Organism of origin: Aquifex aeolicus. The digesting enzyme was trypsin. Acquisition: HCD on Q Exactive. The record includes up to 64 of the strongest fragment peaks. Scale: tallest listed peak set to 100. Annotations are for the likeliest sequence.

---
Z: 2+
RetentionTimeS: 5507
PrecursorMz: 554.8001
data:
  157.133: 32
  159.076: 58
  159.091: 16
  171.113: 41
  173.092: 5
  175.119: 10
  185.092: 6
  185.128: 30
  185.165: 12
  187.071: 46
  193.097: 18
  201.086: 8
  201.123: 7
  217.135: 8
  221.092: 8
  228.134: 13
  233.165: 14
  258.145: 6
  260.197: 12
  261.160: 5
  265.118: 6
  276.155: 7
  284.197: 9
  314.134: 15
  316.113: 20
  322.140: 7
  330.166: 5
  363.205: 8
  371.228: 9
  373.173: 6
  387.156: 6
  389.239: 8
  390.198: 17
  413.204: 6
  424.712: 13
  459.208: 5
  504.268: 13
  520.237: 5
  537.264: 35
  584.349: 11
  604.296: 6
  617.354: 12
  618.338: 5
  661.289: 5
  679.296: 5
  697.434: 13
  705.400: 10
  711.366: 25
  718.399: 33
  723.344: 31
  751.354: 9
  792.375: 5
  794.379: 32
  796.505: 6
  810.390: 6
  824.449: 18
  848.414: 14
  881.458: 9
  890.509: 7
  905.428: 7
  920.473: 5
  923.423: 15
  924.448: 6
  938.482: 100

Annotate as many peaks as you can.
mz,ion
260.197,y(2)
389.239,y(3)
504.268,y(4)
617.354,y(5)
718.399,y(6)
881.458,y(7)
938.482,y(8)
171.113,b(2)
228.134,b(3)
371.228,y(3)-H2O
920.473,y(8)-H2O
322.140,int. GYT
330.166,int. TLD
459.208,int. TLDE

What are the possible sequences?
AVGYTLDELK, probability 99%

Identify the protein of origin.
Carbamoyl phosphate synthase large chain, N-terminal section (carB1, O67869), residues 327 to 336.

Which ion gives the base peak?
Ion: y(8). m/z: 938.482. Corresponds to the last 8 residues (GYTLDELK), charge 1+.